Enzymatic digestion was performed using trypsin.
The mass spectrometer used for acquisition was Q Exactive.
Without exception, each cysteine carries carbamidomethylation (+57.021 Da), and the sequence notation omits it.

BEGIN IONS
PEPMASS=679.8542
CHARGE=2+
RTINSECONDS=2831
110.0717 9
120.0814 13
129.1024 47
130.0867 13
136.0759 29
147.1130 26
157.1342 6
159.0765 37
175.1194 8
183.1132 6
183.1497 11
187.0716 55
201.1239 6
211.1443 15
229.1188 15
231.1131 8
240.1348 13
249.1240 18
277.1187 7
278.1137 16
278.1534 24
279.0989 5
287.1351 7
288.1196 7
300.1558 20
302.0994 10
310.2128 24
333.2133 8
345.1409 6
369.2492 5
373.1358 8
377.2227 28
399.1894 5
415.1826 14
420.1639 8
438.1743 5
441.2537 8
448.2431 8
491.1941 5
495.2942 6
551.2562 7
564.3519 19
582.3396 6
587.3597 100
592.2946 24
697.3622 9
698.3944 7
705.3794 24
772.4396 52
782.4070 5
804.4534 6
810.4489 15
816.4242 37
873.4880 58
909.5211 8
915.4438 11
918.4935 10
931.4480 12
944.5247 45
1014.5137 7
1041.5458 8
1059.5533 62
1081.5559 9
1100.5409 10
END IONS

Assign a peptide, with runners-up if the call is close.
DALDATGQPIVMK [99%]

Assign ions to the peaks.
y1+ at 147.1130 | y2+ at 278.1534 | y3+ at 377.2227 | y5+ at 587.3597 | y7+ at 772.4396 | y8+ at 873.4880 | y9+ at 944.5247 | y10+ at 1059.5533 | b2+ at 187.0716 | b3+ at 300.1558 | b4+ at 415.1826 | b11+ at 1081.5559 | y1-H2O+ at 129.1024 | y1-NH3+ at 130.0867 | y6-NH3+ at 698.3944 | y10-H2O+ at 1041.5458 | a2+ at 159.0765 | int(PI-CO) at 183.1497 | int(LD-CO) at 201.1239 | int(PI) at 211.1443 | int(LD) at 229.1188 | int(TGQ) at 287.1351 | int(DAT) at 288.1196 | int(PIV) at 310.2128 | int(DATG) at 345.1409 | int(PIVM) at 441.2537

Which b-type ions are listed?
b2, b3, b4 and b11.

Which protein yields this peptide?
ATP-dependent 6-phosphofructokinase (pfkA, A0A0B7GZR3, Treponema phagedenis), residues 428 to 440.